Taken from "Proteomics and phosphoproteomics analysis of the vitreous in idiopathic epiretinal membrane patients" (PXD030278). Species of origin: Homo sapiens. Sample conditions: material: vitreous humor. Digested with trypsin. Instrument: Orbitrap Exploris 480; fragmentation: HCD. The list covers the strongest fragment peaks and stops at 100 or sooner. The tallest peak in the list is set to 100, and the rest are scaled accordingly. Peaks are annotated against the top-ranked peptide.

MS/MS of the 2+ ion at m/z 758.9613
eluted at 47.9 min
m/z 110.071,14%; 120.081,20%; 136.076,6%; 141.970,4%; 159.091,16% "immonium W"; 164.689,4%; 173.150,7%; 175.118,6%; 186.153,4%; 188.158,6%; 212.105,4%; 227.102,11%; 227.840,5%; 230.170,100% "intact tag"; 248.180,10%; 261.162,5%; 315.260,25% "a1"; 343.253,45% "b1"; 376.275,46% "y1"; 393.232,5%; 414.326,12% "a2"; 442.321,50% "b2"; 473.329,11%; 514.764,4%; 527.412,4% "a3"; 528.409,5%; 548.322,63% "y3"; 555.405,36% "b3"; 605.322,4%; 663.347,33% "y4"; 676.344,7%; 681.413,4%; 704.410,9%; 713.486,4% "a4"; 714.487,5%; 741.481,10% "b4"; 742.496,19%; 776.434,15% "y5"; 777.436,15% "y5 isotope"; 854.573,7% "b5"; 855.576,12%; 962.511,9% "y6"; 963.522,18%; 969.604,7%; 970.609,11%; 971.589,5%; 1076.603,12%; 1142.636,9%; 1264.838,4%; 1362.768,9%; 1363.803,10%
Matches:
1. (tmt)-LVIWIN(deam)GDK(tmt) 99%
PTMs: a TMT 6/10/11-plex tag on the N-terminus, deamidation on N6 and a TMT 6/10/11-plex tag on K9
Molecular formula: C66[13C]8H119N13[15N]2O18
Monoisotopic mass: 1515.9067 Da
Precursor error: +0.9 ppm
Intensity explained: 64%
Cleavages seen: 7 of 8
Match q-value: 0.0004
Protein: Maltose/maltodextrin-binding periplasmic protein (malE, P0AEX9)
Observed mass: 1515.908 Da
Order not shown by the fragments: G7-D8